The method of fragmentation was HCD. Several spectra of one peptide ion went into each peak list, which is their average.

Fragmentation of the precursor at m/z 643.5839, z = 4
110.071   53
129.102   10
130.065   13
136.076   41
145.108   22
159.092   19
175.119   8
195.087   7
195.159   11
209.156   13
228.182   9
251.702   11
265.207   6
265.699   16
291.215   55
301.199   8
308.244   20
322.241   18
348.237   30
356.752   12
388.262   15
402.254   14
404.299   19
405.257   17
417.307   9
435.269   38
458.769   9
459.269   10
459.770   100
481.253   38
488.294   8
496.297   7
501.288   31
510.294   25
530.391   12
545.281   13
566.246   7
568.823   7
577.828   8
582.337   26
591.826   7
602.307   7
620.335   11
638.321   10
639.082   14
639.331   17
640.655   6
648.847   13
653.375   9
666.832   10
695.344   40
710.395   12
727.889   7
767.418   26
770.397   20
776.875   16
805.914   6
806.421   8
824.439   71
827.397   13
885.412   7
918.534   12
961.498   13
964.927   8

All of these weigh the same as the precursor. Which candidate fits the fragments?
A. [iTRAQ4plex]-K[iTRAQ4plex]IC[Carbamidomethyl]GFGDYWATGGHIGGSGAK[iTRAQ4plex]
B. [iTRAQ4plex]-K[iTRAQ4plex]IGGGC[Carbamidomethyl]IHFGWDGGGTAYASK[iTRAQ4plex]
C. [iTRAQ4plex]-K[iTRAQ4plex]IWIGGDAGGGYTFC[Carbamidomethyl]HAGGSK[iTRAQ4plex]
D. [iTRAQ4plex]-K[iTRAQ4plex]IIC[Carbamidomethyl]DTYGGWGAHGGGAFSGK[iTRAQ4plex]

D: [iTRAQ4plex]-K[iTRAQ4plex]IIC[Carbamidomethyl]DTYGGWGAHGGGAFSGK[iTRAQ4plex]. Matched b and y ions stand at 6 for A, 6 for B, 6 for C and 32 for D.

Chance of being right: 0.99
Fragment matches: Imm-H at 110.071, Imm-Y at 136.076, cleaved tag at 145.108, Imm-W at 159.092, HG internal at 195.087, b1²⁺ at 209.156, b2²⁺ at 265.699, y1 at 291.215, b3²⁺ at 322.241, y2 at 348.237, b4²⁺ at 402.254, b1 at 417.307, y3 at 435.269, b5²⁺ at 459.770, y9²⁺ at 481.253, b6-H2O²⁺ at 501.288, b6²⁺ at 510.294, b2 at 530.391, y11²⁺ at 545.281, y4 at 582.337, b7²⁺ at 591.826, b14³⁺ at 602.307, b8²⁺ at 620.335, y12²⁺ at 638.321, p-H2O⁴⁺ at 639.082, p-NH3⁴⁺ at 639.331, b9²⁺ at 648.847, y5 at 653.375, y13²⁺ at 666.832, y14²⁺ at 695.344, y6 at 710.395, y7 at 767.418, b11²⁺ at 770.397, y15²⁺ at 776.875, b12²⁺ at 805.914, y8-H2O at 806.421, y8 at 824.439, y16²⁺ at 827.397, b5 at 918.534, y9 at 961.498, y18²⁺ at 964.927